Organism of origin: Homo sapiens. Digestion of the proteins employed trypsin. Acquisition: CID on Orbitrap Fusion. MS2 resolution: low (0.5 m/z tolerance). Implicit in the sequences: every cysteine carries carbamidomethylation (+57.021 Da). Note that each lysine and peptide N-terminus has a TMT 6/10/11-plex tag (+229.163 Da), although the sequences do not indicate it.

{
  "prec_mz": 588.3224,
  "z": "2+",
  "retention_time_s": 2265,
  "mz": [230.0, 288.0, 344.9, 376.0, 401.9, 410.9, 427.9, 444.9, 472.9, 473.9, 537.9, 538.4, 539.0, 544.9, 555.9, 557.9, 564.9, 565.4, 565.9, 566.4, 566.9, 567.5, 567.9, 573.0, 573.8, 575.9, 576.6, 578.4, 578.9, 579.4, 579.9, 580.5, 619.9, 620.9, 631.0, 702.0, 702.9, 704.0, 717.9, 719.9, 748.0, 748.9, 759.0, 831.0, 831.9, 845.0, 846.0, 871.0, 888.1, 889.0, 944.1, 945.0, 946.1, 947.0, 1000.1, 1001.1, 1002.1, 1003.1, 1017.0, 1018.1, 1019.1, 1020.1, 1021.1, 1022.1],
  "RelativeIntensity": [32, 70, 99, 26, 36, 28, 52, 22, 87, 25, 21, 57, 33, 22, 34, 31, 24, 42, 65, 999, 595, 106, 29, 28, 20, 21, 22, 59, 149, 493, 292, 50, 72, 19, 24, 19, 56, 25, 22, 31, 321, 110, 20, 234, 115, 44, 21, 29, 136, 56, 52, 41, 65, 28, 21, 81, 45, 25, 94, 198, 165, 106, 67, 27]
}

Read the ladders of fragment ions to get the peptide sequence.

The 2+ precursor at m/z 588.3224 corresponds to a neutral mass of 1174.630 Da.

The y series goes from the C-terminus, and its starting value is water plus a proton (19.018):
y(n) 427.9: +408.9 = residues left unassigned
y(n) 555.9: +128.0 = Q
y(n) 702.9: +147.0 = F
y(n) 831.0: +128.1 = a gap that may be Q, or A + G (this step gives no order)
The whole peptide (MH+) lies 344.6 above the last y ion, matching D with the terminal +229.16

The b ladder begins at 1.007 (a proton) and is read from the N-terminus:
b1 344.9: +343.9 = D with the terminal +229.16
b2 401.9: +57.0 = G
b3 472.9: +71.0 = A
b4 619.9: +147.0 = F
b5 748.0: +128.1 = Q
b6 845.0: +97.0 = P
b7 944.1: +99.1 = V
b8 1001.1: +57.0 = G
Subtracting water and the last b ion from MH+: 156.5 = R

The peptide matched here is DGAFQPVGR; its mass is calculated as 1174.630 Da.

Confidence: 99%
Peak annotations:
- y4, 427.9
- y5, 555.9
- y6, 702.9
- y8, 831.0
- b1, 344.9
- b2, 401.9
- b3, 472.9
- b4, 619.9
- b5, 748.0
- b6, 845.0
- b7, 944.1
- b8, 1001.1
- y4-NH3, 410.9
- y5-NH3, 539.0
- a3, 444.9
- prec-H2O^2, 579.4
- prec-NH3^2, 579.9
- b3 13C, 473.9
- b4 13C, 620.9
- y6 13C, 704.0
- b5 13C, 748.9
- y8 13C, 831.9
- b6 13C, 846.0
- b8 13C, 1002.1